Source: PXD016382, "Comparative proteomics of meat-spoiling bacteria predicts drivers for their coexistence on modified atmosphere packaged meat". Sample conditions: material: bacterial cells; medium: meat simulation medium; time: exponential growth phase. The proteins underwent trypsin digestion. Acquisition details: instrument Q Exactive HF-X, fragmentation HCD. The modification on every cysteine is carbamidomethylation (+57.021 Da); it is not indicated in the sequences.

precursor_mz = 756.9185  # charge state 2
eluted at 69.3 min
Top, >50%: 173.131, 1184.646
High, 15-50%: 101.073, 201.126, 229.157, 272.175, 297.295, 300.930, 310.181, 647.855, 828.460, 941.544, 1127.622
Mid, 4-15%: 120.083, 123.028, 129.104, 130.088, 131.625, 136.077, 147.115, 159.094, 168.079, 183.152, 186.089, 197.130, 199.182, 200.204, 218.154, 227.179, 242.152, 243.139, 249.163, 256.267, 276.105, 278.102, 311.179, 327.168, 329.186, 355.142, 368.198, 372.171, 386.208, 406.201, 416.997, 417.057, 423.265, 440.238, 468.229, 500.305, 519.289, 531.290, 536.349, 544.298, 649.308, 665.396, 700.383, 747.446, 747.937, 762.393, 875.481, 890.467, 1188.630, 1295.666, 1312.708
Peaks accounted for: 147.12 = y1, 310.18 = y2, 423.27 = y3, 536.35 = y4, 665.40 = y5, 828.46 = y6, 941.54 = y7, 1127.62 = y8, 1184.65 = y9, 1312.71 = y10, 201.13 = b2, 329.19 = b3, 386.21 = b4, 129.10 = y1-18, 130.09 = y1-17, 647.86 = y10-18^2, 311.18 = b3-18, 368.20 = b4-18, 173.13 = a2, 186.09 = internal QG, 199.18 = internal LL-28, 227.18 = internal LL, 242.15 = internal LQ, 243.14 = internal EL, 372.17 = internal QGW, 406.20 = internal IYE, 519.29 = internal IYEL, 101.07 = imm Q, 136.08 = imm Y, 159.09 = imm W
Peptide candidates:
1. SLQGWIYELLYK: 99%
PTMs: none | Share of listed intensity explained: 66% | Species: Carnobacterium maltaromaticum | Residues the ladder does not order: S1-L2